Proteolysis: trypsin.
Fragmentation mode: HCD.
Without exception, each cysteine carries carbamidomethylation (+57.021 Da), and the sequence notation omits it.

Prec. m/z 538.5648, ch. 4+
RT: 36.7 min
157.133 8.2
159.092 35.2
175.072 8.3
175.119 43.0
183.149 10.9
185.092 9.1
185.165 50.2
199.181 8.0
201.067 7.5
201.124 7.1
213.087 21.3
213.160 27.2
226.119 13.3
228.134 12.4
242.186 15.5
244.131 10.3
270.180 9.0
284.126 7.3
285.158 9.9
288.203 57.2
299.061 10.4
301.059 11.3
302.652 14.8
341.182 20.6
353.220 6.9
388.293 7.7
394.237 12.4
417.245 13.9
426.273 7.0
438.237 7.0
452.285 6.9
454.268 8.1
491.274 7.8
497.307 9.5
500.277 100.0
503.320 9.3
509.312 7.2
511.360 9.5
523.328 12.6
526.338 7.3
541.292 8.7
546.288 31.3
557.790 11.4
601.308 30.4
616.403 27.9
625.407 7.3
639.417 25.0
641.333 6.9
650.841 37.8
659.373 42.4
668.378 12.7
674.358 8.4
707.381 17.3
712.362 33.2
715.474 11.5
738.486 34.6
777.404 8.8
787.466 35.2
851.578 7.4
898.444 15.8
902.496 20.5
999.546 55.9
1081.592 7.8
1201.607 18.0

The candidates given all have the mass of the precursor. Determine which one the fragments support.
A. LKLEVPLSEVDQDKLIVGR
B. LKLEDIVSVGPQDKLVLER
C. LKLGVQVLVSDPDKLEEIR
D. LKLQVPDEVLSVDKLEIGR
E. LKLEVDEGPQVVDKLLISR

(C)
Matches among the b and y ions: 3 for A, 3 for B, 20 for C, 2 for D and 3 for E.

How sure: confident
Peaks accounted for: y1+ (175.119), int DP-CO (185.092), int VL-CO (185.165), int DP (213.087), int VL (213.160), int VQ (228.134), b2+ (242.186), int DK (244.131), int LGV (270.180), y2+ (288.203), int PDK (341.182), y6++ (394.237), y3+ (417.245), int PDKL (454.268), y8-H2O++ (491.274), y8++ (500.277), b5+ (511.360), y4+ (546.288), y9++ (557.790), y10++ (601.308), b6+ (639.417), y11++ (650.841), y5+ (659.373), y12++ (707.381), b7+ (738.486), y6+ (787.466), b8+ (851.578), y7+ (902.496), y8+ (999.546), y10+ (1201.607)